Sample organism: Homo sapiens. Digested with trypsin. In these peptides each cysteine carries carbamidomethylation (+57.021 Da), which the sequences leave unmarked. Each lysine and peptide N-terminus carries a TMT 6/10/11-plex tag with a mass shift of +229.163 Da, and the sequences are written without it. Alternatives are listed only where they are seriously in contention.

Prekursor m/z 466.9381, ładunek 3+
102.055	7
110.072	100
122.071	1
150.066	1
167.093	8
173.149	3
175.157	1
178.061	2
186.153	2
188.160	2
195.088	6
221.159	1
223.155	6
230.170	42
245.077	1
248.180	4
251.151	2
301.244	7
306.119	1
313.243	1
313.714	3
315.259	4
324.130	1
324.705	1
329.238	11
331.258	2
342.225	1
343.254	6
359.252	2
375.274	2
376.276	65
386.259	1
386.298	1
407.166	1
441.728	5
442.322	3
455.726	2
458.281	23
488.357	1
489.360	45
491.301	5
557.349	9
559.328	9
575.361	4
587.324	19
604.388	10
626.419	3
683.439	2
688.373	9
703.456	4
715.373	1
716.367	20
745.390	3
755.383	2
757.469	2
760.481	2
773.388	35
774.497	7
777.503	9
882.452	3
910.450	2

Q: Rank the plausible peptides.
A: {"LDEEGHIK": 0.99}

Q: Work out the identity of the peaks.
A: 102.055 imm(E), 110.072 imm(H), 167.093 internal GH-CO, 195.088 internal GH, 223.155 internal HI-CO, 230.170 cleaved tag, 245.077 internal DE, 251.151 internal HI, 306.119 internal EGH-H2O, 313.714 y3++, 315.259 a1, 324.130 internal EGH, 342.225 y4++, 343.254 b1, 359.252 y1-NH3, 376.276 y1, 455.726 b6++, 458.281 b2, 489.360 y2, 559.328 a3, 587.324 b3, 626.419 y3, 683.439 y4, 688.373 a4, 716.367 b4, 745.390 a5, 755.383 b5-H2O, 773.388 b5, 882.452 a6, 910.450 b6

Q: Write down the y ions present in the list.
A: y1, y2, y3 and y4.

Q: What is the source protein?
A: Ribosomal protein S6 kinase alpha-1 (RPS6KA1, Q15418), residues 195 to 202 (shared; other genes: 2).

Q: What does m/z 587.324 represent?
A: Identity of m/z 587.324: b3 - the first 3 residues (LDE), charge 1+.

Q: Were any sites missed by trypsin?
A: No missed cleavages.